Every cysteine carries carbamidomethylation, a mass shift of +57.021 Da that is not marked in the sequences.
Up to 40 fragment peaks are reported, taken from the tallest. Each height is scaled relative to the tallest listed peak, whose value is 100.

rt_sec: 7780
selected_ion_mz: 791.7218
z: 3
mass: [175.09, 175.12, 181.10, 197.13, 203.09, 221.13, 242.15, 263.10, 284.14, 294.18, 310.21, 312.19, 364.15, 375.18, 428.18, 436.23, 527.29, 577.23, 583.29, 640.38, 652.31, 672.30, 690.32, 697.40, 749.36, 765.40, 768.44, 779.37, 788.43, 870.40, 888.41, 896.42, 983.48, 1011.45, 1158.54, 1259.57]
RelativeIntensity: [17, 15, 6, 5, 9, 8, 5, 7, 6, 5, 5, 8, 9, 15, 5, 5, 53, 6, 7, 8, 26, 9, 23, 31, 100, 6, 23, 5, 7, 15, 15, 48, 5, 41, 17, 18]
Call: MAGTTDIPTLLTFDFPSENFR
ID confidence: very strong, 99%
PTMs: none | Monoisotopic mass: 2372.1358 Da | Precursor error: +3.3 ppm | Intensity explained: 71% | Cleavages seen: 12 of 20 | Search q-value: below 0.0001 | Source protein: NADH-quinone oxidoreductase chain 13 (nqo13, P29925) | Species: Paracoccus denitrificans | Neutral mass: 2372.144 Da
Peaks accounted for: 175.09 -> a2, 175.12 -> y1, 203.09 -> b2, 263.10 -> int. FD, 294.18 -> int. IPT-H2O, 312.19 -> int. IPT, 364.15 -> int. TFD, 375.18 -> y6^2, 428.18 -> int. PSEN, 436.23 -> y3, 577.23 -> b6, 652.31 -> y5, 672.30 -> b7-H2O, 690.32 -> b7, 749.36 -> y6, 870.40 -> b9-H2O, 888.41 -> b9, 896.42 -> y7, 983.48 -> b10-H2O, 1011.45 -> y8, 1158.54 -> y9, 1259.57 -> y10

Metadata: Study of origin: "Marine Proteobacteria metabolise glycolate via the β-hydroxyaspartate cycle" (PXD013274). The sample is from Paracoccus denitrificans PD1222. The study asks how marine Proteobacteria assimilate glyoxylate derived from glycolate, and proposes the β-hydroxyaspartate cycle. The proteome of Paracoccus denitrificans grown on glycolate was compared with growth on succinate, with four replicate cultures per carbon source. The protease here was trypsin. The mass spectrometer was Q Exactive.